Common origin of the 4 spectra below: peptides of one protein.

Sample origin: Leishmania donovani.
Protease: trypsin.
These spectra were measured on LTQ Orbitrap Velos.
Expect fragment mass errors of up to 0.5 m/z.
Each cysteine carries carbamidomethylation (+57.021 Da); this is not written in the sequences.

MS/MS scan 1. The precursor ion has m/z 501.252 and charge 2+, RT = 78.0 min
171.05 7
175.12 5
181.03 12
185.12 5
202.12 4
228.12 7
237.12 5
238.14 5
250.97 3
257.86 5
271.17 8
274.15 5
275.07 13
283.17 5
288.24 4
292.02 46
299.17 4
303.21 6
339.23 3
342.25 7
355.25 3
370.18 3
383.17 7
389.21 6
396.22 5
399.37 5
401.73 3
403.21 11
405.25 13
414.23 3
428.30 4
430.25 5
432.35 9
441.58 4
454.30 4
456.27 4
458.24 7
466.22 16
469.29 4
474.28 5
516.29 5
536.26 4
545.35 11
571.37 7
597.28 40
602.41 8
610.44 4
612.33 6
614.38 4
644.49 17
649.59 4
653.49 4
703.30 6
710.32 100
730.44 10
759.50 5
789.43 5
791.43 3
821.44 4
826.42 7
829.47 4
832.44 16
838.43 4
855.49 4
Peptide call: YQLMYQR [99%]
Fragment matches: 175.12 -> y1+, 274.15 -> b2-H2O+, 275.07 -> b2-NH3+, 292.02 -> b2+, 303.21 -> y2+, 405.25 -> b3+, 466.22 -> y3+, 536.26 -> b4+, 597.28 -> y4+, 710.32 -> y5+, 838.43 -> y6+

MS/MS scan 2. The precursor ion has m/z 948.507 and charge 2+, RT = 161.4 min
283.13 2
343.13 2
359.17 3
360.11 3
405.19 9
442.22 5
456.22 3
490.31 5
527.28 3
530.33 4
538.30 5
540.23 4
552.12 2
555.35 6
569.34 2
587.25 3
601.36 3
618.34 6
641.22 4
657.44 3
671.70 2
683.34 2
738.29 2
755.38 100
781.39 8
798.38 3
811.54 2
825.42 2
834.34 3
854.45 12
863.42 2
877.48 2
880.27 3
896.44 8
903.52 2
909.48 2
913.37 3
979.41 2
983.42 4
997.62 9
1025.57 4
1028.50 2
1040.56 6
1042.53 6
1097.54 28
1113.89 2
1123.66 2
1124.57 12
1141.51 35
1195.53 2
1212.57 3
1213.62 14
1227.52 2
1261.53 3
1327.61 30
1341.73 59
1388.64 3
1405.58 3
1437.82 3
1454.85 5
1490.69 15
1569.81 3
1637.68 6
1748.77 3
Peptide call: VNLDLPFGGEVPGANQLR [99%]
Fragment matches: 442.22 -> b4+, 527.28 -> a5+, 530.33 -> y4+, 538.30 -> b5-NH3+, 555.35 -> b5+, 601.36 -> y5+, 755.38 -> y7+, 781.39 -> b7-H2O+, 854.45 -> y8+, 896.44 -> b9-NH3+, 913.37 -> b9+, 1025.57 -> b10-NH3+, 1040.56 -> y10+, 1042.53 -> b10+, 1097.54 -> y11+, 1123.66 -> b11-H2O+, 1124.57 -> b11-NH3+, 1141.51 -> b11+, 1227.52 -> y12-NH3+, 1341.73 -> y13+, 1437.82 -> y14-NH3+, 1454.85 -> y14+, 1569.81 -> y15+

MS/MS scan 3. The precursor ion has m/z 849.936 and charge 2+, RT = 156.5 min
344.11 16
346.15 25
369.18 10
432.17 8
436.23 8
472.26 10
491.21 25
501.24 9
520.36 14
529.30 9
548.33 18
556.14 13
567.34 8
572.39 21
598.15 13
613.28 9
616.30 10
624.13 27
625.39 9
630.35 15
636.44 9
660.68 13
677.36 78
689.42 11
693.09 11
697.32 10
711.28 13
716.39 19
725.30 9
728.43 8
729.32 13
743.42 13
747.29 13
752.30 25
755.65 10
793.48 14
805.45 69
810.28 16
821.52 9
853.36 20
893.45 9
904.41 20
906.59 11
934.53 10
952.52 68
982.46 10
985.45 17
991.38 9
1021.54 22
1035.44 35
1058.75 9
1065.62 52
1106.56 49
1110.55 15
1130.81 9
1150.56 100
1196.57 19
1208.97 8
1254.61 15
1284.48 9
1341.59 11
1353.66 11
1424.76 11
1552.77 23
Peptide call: VSSTGAMLVTQFMAQK [99%]
Fragment matches: 346.15 -> y3+, 432.17 -> b5+, 616.30 -> b7-H2O+, 624.13 -> y5+, 729.32 -> b8-H2O+, 747.29 -> b8+, 752.30 -> y6+, 853.36 -> y7+, 952.52 -> y8+, 1065.62 -> y9+, 1196.57 -> y10+, 1353.66 -> b13+, 1424.76 -> b14+, 1552.77 -> b15+

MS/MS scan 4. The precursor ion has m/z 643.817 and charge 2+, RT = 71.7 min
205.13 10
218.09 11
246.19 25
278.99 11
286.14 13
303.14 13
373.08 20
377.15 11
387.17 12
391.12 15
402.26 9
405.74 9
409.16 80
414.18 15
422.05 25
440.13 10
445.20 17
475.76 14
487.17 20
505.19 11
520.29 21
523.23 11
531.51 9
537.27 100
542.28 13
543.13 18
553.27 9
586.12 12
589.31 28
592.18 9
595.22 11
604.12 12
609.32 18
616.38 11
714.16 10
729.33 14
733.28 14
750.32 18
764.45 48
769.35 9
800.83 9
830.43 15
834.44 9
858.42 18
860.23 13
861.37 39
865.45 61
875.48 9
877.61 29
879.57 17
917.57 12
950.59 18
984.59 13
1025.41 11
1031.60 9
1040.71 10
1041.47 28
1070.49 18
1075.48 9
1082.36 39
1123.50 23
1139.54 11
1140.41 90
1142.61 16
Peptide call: FGGCTQVQYVK [99%]
Fragment matches: 205.13 -> b2+, 246.19 -> y2+, 409.16 -> y3+, 422.05 -> b4+, 505.19 -> b5-H2O+, 520.29 -> y4-NH3+, 523.23 -> b5+, 537.27 -> y4+, 733.28 -> b7-NH3+, 750.32 -> b7+, 764.45 -> y6+, 861.37 -> b8-NH3+, 865.45 -> y7+, 1025.41 -> y8+, 1041.47 -> b9+, 1082.36 -> y9+, 1123.50 -> b10-NH3+, 1139.54 -> y10+, 1140.41 -> b10+

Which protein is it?
Archaic translocase outer mitochondrial membrane 40, putative (CGC20_14330, A0A3S7XA15).

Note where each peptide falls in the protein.
YQLMYQR (142-148), VSSTGAMLVTQFMAQK (149-164), FGGCTQVQYVK (183-193), VNLDLPFGGEVPGANQLR (310-327).

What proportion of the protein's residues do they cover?
52 of 349 residues, which is 15%.